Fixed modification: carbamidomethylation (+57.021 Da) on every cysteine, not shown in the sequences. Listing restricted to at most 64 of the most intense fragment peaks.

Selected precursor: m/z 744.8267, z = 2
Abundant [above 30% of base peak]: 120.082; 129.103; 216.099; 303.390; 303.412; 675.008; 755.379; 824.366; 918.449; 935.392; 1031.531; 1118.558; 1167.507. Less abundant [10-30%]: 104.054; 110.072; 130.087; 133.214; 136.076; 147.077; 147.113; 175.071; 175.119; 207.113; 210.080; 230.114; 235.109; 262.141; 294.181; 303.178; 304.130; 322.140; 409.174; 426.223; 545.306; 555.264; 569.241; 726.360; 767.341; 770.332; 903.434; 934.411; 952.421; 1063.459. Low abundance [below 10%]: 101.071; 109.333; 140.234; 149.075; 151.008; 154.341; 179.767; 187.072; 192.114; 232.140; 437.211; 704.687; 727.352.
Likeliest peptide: SSFSQQGPTCFDK
Reliability: 0.99
Modified residues: only the fixed ones
Error: +2.5 ppm
Share of listed intensity explained: 42%
Cleavages seen: 9 of 12
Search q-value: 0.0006
Protein match: Reactive oxygen species modulator 1 (Dmel\CG6878, Q9VUM2)
Residues: 6-18
Taxon: Drosophila melanogaster
Termini: one end was not made by the enzyme
Order taken from the database: P8-T9, C10-F11
Peak annotations: 120.082: Imm-F, 824.366: y7, 129.103: y1-H2O, 935.392: y8-NH3, 1167.507: y10, 767.341: y6, 147.113: y1, 304.130: b3-H2O, 1063.459: y9-NH3, 409.174: b4, 130.087: y1-NH3, 952.421: y8, 262.141: y2, 569.241: y4, 175.071: b2, 322.140: b3, 934.411: y8-H2O, 147.077: a2, 101.071: Imm-Q

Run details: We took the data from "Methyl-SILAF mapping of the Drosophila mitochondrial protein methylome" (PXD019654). Species: Drosophila melanogaster. The digest was prepared with trypsin. Fragmentation | HCD.